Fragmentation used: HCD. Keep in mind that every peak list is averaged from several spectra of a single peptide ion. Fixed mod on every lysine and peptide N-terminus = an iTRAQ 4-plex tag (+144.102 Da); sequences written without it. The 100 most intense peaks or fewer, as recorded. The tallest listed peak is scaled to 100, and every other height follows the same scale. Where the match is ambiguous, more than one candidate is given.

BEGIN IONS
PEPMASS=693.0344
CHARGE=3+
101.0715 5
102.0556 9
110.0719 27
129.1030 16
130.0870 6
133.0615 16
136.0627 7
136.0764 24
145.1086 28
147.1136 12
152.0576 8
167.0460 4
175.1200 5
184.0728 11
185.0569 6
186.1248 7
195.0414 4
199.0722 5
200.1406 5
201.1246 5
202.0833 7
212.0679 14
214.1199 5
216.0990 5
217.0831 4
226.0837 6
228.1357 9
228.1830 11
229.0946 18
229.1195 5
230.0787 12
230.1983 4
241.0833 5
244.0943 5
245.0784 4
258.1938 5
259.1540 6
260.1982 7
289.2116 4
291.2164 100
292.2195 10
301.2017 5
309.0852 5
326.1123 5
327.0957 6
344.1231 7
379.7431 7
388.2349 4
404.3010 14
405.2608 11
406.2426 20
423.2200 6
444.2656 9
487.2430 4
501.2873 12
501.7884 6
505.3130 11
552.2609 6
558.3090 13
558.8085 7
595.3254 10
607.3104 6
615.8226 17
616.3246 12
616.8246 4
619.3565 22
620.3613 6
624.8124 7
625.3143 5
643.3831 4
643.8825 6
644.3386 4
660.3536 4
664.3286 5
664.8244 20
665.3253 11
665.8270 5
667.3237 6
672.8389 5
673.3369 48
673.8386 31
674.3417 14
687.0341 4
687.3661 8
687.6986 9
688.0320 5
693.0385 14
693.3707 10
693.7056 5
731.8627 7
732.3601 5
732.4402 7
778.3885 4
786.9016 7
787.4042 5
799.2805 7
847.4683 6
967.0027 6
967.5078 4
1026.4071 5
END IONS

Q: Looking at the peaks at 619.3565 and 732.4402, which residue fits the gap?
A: Delta = 113.0837; match: leucine or isoleucine (L/I) (residue mass 113.0841).

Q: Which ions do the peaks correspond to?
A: y1 (291.2164), y2 (406.2426), y3 (505.3130), y4 (619.3565), y5 (732.4402), y6 (847.4683), b1 (258.1938), b4++ (379.7431), b5++ (444.2656), b6++ (501.2873), b7++ (558.3090), b8++ (615.8226), b9++ (673.3369), b11++ (786.9016), y2-H2O (388.2349), b8-NH3++ (607.3104), b9-H2O++ (664.3286), b9-NH3++ (664.8244), b11-NH3++ (778.3885), a1 (230.1983), precursor-H2O+++ (687.0341), precursor-NH3+++ (687.3661), precursor+++ (693.0385), int. NND (344.1231), imm(E) (102.0556), tag ion (145.1086), y1 13C (292.2195), b6++ 13C (501.7884), b7++ 13C (558.8085), b8++ 13C (616.3246), b8++ 13C2 (616.8246), y4 13C (620.3613), b9-NH3++ 13C (665.3253), b9-NH3++ 13C2 (665.8270), b9++ 13C (673.8386), b9++ 13C2 (674.3417), precursor-NH3+++ 13C (687.6986), precursor-NH3+++ 13C2 (688.0320), precursor+++ 13C (693.3707), precursor+++ 13C2 (693.7056), b11++ 13C (787.4042)

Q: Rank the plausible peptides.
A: INKNENNDDINVDK
Confidence in the match: firm, 99%